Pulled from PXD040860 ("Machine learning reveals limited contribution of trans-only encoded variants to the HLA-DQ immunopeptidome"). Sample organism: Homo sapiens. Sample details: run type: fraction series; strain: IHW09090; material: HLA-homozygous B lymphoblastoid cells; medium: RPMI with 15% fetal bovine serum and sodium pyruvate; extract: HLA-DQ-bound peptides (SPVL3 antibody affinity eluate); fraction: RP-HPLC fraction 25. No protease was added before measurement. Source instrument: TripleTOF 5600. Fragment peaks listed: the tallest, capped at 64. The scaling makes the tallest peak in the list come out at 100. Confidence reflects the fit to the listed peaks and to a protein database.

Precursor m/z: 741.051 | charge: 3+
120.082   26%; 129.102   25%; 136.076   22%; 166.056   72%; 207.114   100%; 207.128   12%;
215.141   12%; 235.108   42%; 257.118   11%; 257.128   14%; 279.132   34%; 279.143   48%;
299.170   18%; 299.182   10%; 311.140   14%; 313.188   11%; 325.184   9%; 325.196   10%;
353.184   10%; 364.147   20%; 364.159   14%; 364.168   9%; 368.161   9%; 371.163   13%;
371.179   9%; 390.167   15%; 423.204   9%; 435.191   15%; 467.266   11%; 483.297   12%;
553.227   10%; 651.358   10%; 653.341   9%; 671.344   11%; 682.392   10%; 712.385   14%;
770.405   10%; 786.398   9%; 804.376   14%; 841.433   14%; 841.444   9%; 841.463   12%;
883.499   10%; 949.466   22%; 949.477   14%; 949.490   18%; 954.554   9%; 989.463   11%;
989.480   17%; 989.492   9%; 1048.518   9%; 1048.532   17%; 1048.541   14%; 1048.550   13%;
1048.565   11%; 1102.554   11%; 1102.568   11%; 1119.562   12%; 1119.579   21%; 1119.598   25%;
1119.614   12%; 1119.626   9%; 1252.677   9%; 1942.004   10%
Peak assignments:
mz,ion
166.056,y1
279.132,y2
949.466,y8
1048.532,y9
1119.579,y10
235.108,b2
364.147,b3
435.191,b4
804.376,b8
989.463,b10
1102.554,b11
215.141,y2-CH4SO
390.167,y3-H2O
786.398,b8-H2O
207.114,a2
257.128,int(AQG)
299.170,int(LAN)
313.188,int(GALA)
120.082,F immonium
Peptide call: SFEAQGALANIAVDKANLEIM(ox), confident, 99%
Modifications: oxidation on M21; Monoisotopic mass: 2220.1096 Da; Matched intensity: 45%; Organism: Homo sapiens; Residues whose order the peaks leave open: S1-F2, Q5-L8, A9-N10, D14-E19